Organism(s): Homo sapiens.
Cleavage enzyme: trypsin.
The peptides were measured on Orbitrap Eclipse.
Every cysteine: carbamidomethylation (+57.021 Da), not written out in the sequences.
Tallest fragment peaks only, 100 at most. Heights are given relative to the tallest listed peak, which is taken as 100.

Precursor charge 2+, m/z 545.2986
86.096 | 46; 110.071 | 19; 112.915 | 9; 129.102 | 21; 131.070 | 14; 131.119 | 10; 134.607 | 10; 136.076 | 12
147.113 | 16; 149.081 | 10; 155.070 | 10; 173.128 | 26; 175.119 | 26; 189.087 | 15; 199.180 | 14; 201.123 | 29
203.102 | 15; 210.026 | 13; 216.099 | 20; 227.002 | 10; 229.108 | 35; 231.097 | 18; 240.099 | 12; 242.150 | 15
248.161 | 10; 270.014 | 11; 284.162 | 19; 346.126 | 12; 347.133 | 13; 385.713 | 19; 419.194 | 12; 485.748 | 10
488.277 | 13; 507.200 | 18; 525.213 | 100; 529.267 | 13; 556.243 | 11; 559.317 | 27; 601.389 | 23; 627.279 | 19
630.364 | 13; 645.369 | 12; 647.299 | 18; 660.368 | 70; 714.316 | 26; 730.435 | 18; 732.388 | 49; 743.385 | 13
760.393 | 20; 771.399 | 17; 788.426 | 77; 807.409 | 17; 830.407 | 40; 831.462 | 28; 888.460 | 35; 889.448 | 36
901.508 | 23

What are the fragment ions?
y1 (175.119) | y4 (488.277) | y5 (559.317) | y6 (660.368) | y7 (788.426) | y8 (901.508) | b2 (189.087) | y7-NH3 (771.399) | y7-H2O²⁺ (385.713) | b3-H2O (284.162) | L/I immonium (86.096)

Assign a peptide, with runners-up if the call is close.
1) STIQTAEALR - 99%